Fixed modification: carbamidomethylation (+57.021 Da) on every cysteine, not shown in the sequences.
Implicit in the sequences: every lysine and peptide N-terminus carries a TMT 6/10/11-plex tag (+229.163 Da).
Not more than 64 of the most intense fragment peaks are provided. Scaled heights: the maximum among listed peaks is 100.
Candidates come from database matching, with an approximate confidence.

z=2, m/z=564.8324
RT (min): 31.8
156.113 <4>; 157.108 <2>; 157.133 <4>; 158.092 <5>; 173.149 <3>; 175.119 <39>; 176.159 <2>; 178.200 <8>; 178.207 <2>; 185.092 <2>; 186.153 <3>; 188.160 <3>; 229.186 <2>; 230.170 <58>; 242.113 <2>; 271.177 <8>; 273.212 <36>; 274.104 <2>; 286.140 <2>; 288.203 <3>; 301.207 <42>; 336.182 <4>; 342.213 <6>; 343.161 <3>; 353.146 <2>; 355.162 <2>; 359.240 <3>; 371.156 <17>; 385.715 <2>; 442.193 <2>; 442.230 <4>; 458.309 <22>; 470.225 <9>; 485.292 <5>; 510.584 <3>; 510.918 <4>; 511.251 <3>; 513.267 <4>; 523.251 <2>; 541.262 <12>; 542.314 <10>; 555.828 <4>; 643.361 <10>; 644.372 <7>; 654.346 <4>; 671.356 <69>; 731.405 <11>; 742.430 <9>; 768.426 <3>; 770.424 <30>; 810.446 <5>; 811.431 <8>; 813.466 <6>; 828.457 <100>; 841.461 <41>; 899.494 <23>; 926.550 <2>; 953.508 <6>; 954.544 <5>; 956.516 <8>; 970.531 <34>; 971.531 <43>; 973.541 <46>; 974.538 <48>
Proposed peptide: APSGEVAIR
Assignment confidence: 99%
Modifications: only the fixed ones
Theoretical neutral mass: 1127.6502 Da
Error: +0.1 ppm
Bonds covered: 8 of 8
From protein: Copine-3 (Cpne3, Q8BT60)
Location: 476-484
Species: Mus musculus
Observed mass: 1127.650 Da
Order taken from the database: none
Assignments:
156.113 <4> = ?; 157.108 <2> = y_1-H2O; 157.133 <4> = ?; 158.092 <5> = y_1-NH3; 173.149 <3> = ?; 175.119 <39> = y_1; 176.159 <2> = ?; 178.200 <8> = ?; 178.207 <2> = ?; 185.092 <2> = internal PS; 186.153 <3> = ?; 188.160 <3> = ?; 229.186 <2> = ?; 230.170 <58> = whole tag; 242.113 <2> = internal PSG; 271.177 <8> = y_2-NH3; 273.212 <36> = a_1; 274.104 <2> = internal SGE; 286.140 <2> = internal GEV; 288.203 <3> = y_2; 301.207 <42> = b_1; 336.182 <4> = ?; 342.213 <6> = y_3-NH3; 343.161 <3> = ?; 353.146 <2> = ?; 355.162 <2> = ?; 359.240 <3> = y_3; 371.156 <17> = internal PSGE; 385.715 <2> = ?; 442.193 <2> = ?; 442.230 <4> = ?; 458.309 <22> = y_4; 470.225 <9> = internal PSGEV; 485.292 <5> = b_3; 510.584 <3> = ?; 510.918 <4> = ?; 511.251 <3> = ?; 513.267 <4> = ?; 523.251 <2> = ?; 541.262 <12> = internal PSGEVA; 542.314 <10> = b_4; 555.828 <4> = prec-H2O++; 643.361 <10> = a_5; 644.372 <7> = y_6; 654.346 <4> = ?; 671.356 <69> = b_5; 731.405 <11> = y_7; 742.430 <9> = a_6; 768.426 <3> = ?; 770.424 <30> = b_6; 810.446 <5> = y_8-H2O; 811.431 <8> = y_8-NH3; 813.466 <6> = a_7; 828.457 <100> = y_8; 841.461 <41> = b_7; 899.494 <23> = ?; 926.550 <2> = a_8; 953.508 <6> = ?; 954.544 <5> = b_8; 956.516 <8> = ?; 970.531 <34> = ?; 971.531 <43> = ?; 973.541 <46> = ?; 974.538 <48> = ?

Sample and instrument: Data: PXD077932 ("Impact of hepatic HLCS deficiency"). The analysed material came from Mus musculus. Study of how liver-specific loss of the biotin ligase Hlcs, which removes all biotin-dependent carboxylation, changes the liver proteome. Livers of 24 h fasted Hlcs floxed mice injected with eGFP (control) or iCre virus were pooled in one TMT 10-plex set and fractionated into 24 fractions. The sample: run type: fraction series; material: liver; genotype: Hlcs floxed; time: 24 h fasted; tmt mix: eGFP-injected control and iCre-injected Hlcs liver knockout; fraction: 22. The protease here was trypsin. The instrument was Orbitrap Fusion Lumos, and the fragmentation method was HCD.